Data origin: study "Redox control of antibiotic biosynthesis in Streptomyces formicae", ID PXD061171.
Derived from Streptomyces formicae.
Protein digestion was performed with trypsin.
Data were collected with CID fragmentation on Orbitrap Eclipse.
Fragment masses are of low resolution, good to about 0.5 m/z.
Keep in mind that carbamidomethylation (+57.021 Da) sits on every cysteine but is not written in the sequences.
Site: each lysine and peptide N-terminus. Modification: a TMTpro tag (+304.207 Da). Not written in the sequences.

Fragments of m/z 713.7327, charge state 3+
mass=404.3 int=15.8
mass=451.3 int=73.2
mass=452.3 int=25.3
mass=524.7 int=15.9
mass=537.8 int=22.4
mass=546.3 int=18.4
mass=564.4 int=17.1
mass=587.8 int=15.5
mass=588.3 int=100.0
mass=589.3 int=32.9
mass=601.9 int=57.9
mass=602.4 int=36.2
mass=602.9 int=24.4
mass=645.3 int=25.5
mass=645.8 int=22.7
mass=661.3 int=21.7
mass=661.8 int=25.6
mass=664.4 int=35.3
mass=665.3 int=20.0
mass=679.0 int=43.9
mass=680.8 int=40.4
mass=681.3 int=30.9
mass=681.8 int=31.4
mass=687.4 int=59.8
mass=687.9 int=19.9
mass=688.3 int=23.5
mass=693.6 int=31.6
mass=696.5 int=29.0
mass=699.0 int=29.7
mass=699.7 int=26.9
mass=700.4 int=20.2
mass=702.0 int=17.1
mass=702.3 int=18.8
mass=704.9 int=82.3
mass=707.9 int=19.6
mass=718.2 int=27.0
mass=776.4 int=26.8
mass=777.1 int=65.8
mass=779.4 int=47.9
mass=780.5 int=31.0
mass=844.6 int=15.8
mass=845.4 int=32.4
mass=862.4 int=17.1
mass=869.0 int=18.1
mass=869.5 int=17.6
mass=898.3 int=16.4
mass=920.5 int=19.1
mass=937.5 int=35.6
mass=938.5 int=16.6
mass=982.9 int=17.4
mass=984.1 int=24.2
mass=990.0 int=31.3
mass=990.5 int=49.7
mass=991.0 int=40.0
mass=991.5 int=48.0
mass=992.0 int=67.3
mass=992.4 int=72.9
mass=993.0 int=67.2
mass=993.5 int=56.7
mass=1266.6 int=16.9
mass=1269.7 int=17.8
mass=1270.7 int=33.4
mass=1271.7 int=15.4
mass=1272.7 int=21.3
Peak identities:
mz,ion
404.3,b1
451.3,y1
452.3,y1 M+1
537.8,b7^2
588.3,y2
589.3,y2 M+1
601.9,y7^2 or b8^2
645.3,b9^2
664.4,b3
665.3,b3 M+1
680.8,y9^2
687.4,y3
707.9,p-H2O^3
776.4,b11^2
779.4,b4
780.5,b4 M+1
845.4,b12^2
920.5,y5-NH3
937.5,y5 or b6
1272.7,b9-NH3
Top candidate: VLFDTGHQSYVHK, probability 99%
Modifications: only the fixed ones
Formula: C86[13C]14H153N21[15N]4O26
Mass error: -0.3 ppm
Bond coverage: 8 of 12
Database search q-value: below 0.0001
Order not fixed by the main ion series: L2-F3, T5-H7, Q8-S9